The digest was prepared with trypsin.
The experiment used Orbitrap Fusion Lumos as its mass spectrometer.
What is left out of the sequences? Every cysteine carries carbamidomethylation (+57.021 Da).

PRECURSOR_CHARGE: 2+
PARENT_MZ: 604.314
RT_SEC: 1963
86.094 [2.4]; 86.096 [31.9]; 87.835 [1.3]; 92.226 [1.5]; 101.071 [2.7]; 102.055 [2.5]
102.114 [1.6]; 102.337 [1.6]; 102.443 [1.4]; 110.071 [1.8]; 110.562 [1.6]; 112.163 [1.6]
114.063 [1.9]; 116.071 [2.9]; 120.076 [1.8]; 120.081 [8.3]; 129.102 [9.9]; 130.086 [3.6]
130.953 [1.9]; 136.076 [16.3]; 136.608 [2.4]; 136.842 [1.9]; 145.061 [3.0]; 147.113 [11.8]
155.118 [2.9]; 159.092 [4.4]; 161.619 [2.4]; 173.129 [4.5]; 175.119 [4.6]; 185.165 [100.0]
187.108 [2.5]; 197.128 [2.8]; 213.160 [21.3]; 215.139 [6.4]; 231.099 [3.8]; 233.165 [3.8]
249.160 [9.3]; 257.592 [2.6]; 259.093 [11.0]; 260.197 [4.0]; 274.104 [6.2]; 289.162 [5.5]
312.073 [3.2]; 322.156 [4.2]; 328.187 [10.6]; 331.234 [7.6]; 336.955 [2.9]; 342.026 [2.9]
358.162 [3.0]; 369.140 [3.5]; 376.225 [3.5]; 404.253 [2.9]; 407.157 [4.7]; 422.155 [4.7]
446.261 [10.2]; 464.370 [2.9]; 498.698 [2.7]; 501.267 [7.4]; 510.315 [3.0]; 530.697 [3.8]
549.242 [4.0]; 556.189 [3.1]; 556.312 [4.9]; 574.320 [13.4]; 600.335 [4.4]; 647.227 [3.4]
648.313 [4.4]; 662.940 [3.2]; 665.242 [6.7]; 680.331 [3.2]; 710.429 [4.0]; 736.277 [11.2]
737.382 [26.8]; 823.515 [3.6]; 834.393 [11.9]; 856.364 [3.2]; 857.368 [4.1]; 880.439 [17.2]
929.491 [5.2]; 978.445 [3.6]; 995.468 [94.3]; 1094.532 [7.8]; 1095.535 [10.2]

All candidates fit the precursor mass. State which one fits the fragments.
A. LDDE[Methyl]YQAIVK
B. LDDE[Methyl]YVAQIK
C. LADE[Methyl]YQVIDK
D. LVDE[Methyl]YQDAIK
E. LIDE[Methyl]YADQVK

D, sequence LVDE[Methyl]YQDAIK. Number of matched b and y ions: 2 for A, 3 for B, 2 for C, 11 for D and 4 for E.

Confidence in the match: 90%
Peaks accounted for:
| m/z | ion |
|---|---|
| 185.165 | a2 |
| 995.468 | y8 |
| 86.096 | L/I immonium |
| 737.382 | y6 |
| 213.160 | b2 |
| 880.439 | y7 |
| 136.076 | Y immonium |
| 574.320 | y5 |
| 147.113 | y1 |
| 259.093 | DE[Methyl] internal |
| 328.187 | b3 |
| 446.261 | y4 |
| 1095.535 | y9 isotope |
| 129.102 | y1-H2O |
| 1094.532 | y9 |
| 331.234 | y3 |
| 556.312 | y5-H2O |
| 407.157 | YQD internal |
| 422.155 | DE[Methyl]Y internal |
| 260.197 | y2 |
| 231.099 | DE[Methyl]-CO internal |
| 130.086 | y1-NH3 |
| 978.445 | y8-NH3 |
| 358.162 | VDE[Methyl] internal |
| 101.071 | Q immonium |